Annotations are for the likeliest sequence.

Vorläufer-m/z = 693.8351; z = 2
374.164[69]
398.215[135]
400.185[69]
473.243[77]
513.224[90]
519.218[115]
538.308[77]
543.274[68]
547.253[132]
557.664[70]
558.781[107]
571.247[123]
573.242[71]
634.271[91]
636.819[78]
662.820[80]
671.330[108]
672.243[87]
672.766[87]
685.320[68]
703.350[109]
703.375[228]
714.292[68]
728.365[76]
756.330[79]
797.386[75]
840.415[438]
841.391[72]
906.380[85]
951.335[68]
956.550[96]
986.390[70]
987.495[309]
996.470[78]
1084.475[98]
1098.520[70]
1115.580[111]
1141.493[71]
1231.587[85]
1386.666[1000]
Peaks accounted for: [(1386.666, "p"), (840.415, "y7"), (987.495, "y8"), (398.215, "int(FHL)"), (547.253, "b4"), (571.247, "b9++"), (703.350, "y6"), (797.386, "b6"), (573.242, "y5-NH3"), (1141.493, "b9"), (1098.520, "y9-NH3"), (400.185, "b3"), (685.320, "p-NH3++")]
Sequences that fit:
#1 [+57.0215]-VDQFHLDDNVK (70%)
#2 another sequence or form (30%)
Measured neutral mass: 1385.656 Da

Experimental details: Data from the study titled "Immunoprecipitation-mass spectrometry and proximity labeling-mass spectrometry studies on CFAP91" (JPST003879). The sample was obtained from Mus musculus. Sample conditions: method: nanoLC-MS/MS, timsTOF Pro. Digested with trypsin.